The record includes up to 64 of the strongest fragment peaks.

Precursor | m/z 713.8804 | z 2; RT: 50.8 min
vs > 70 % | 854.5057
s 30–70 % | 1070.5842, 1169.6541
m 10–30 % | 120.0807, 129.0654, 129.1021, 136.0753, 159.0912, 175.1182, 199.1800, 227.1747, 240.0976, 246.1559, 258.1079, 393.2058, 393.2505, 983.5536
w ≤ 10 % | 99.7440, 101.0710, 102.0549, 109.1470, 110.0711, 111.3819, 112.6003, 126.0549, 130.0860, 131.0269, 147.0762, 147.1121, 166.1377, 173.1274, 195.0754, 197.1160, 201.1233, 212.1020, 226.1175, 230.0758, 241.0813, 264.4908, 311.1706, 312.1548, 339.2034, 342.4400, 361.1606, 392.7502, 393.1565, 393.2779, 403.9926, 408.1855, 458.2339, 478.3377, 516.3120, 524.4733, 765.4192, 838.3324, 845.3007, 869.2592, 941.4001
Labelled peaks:
175.12: y(1)
516.31: y(4)
854.51: y(7)
983.55: y(8)
1070.58: y(9)
1169.65: y(10)
258.11: b(2)
240.10: b(2)-H2O
241.08: b(2)-NH3
102.05: a(1)
199.18: LL-CO internal
226.12: PQ internal
227.17: LL internal
339.20: PQL internal
101.07: imm(Q)
Likeliest peptide: EQVSEPQLLIDR (confidence 0.99)
PTMs: none; Molecular formula: C61H103N17O22; Error: -0.1 ppm; Explained intensity: 53%; Bond coverage: 6 of 11; From protein: Exportin-2 (A0A3Q0KLC3); Stretches of unproven order: E1-Q2, P6-L8, L9-D11

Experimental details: Sample source (organism): Schistosoma mansoni. Experimental condition: material: esophageal fragment of adult worm; time: adult, 45 days after mouse infection. Protein cleavage by trypsin. The instrument was Q Exactive HF.